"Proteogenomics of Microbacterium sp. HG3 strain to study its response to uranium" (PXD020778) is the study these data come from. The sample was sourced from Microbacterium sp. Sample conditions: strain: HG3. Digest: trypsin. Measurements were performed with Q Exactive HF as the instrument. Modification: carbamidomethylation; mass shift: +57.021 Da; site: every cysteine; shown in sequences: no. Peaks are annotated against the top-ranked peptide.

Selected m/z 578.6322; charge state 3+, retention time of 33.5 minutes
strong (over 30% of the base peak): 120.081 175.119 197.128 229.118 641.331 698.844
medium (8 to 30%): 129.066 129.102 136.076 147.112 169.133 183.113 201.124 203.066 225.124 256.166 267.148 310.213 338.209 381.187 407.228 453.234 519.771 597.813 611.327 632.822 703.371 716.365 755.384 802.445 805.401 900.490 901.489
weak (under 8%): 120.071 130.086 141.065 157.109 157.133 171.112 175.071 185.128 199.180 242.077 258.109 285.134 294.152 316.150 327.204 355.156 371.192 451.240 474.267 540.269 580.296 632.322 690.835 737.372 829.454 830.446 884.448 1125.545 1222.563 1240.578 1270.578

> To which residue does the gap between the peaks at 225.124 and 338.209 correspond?
A difference of 113.085 is observed; it matches leucine or isoleucine (L/I), residue mass 113.084.

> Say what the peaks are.
120.081 = immonium F, 157.109 = y1-H2O, 175.071 = int(DS-CO), 175.119 = y1, 197.128 = a2, 201.124 = int(LD-CO), 203.066 = int(DS), 225.124 = b2, 229.118 = int(LD), 285.134 = int(HF), 310.213 = a3, 316.150 = int(LDS), 338.209 = b3, 381.187 = int(SGVH), 451.240 = y7^2+, 453.234 = b4, 519.771 = y8^2+, 540.269 = b5, 597.813 = y10^2+, 632.322 = y11-H2O^2+, 632.822 = y11-NH3^2+, 641.331 = y11^2+, 698.844 = y12^2+, 737.372 = y6-NH3, 755.384 = y13^2+, 884.448 = y7-NH3, 901.489 = y7

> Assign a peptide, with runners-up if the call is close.
(-17.03)-QLLDSGVHFGHQTRR (0.99)